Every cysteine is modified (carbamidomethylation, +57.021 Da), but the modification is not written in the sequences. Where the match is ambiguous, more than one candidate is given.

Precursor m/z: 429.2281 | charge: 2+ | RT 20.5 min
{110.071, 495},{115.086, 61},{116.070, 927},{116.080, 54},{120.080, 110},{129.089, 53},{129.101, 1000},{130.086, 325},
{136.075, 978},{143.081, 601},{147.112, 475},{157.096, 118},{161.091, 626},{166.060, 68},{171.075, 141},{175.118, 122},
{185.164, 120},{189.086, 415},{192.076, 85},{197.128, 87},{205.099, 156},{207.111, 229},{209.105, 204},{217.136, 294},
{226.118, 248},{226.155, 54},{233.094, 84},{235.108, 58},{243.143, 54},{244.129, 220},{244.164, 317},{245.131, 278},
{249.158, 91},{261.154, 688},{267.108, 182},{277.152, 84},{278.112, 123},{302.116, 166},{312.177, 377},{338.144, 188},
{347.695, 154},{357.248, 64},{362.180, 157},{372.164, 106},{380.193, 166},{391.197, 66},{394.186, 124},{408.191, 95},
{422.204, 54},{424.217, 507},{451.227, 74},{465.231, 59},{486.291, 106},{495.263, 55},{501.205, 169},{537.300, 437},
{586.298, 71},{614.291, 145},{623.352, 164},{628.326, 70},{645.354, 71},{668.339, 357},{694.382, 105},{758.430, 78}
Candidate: YAHELPK (very strong)
PTMs: none
Theoretical neutral mass: 856.4443 Da
Precursor mass error: -3.1 ppm
Intensity explained: 41%
Measured neutral mass: 856.442 Da
Termini: one end was not made by the enzyme
Order not fixed by the main ion series: none
Marked peaks: {"immonium H": 110.071, "y1-H2O": 129.101, "y1-NH3": 130.086, "immonium Y": 136.075, "y1": 147.112, "a2": 207.111, "y2-H2O": 226.155, "b2": 235.108, "y2": 244.164, "y5^2+": 312.177, "internal-AHE": 338.144, "y6^2+": 347.695, "y3": 357.248, "internal-HEL-H2O": 362.180, "b3": 372.164, "internal-HEL": 380.193, "internal-AHEL": 451.227, "y4": 486.291, "b4": 501.205, "a5": 586.298, "b5": 614.291, "y5": 623.352, "y6": 694.382}

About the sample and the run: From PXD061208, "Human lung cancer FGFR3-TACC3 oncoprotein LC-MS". Species: Homo sapiens. Sample details: strain: A549; material: cell lysate immunoprecipitate; extract: anti-FLAG immunoprecipitation. enzyme=trypsin. Mass spectrometer: Orbitrap Exploris 480. Fragmentation method: HCD.